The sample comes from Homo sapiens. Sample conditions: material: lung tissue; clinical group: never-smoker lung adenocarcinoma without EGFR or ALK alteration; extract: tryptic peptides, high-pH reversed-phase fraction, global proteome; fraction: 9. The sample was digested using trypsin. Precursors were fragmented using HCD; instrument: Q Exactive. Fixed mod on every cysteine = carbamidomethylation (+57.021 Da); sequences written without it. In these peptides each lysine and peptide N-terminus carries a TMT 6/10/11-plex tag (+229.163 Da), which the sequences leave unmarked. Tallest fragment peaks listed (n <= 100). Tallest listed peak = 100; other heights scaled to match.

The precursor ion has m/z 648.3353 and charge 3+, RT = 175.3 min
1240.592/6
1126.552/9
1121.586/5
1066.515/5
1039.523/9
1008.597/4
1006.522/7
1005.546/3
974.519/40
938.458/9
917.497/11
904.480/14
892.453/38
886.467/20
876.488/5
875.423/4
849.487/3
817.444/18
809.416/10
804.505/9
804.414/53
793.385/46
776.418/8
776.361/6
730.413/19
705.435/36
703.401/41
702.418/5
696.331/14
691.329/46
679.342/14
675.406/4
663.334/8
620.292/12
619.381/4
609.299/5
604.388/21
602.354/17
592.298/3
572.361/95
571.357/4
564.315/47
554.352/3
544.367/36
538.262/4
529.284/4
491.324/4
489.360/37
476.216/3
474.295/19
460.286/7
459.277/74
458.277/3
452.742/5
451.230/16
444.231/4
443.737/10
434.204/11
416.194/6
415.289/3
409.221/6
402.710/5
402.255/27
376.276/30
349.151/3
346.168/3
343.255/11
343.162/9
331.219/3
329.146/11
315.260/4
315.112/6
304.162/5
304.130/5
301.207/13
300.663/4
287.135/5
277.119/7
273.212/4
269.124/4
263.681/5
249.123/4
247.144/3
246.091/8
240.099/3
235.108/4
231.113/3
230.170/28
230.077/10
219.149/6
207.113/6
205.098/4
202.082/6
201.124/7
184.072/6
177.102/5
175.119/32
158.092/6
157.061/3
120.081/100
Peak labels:
y1+ +R: 175.119
y3+ +FS: 409.221
y4+ +E: 538.262
y5+ +A: 609.299
y6+ +S: 696.331
y7+ +L: 809.416
y8+ +E: 938.458
y9+ +Q: 1066.515
b1+ +I: 343.255
b2+ +M: 474.295
b3+ +Q: 602.354
b4+ +Q: 730.413
b6+ +FQ: 1005.546
y1-NH3+: 158.092
a1+: 315.260
a4+: 702.418
immonium F: 120.081
intact tag: 230.170
Top candidate: IMQQFQELSAEFSR 0.99
Molecular formula: C83[13C]4H136N21[15N]O26S; Monoisotopic mass: 1941.9821 Da; Error: +1.0 ppm; Matched intensity: 21%; Bond coverage: 12 of 13; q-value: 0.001; Source protein: Guanine nucleotide exchange protein SMCR8 (SMCR8, Q8TEV9); Protein positions: 165-178; Neutral mass: 1941.984 Da; Order not fixed by the main ion series: F12-S13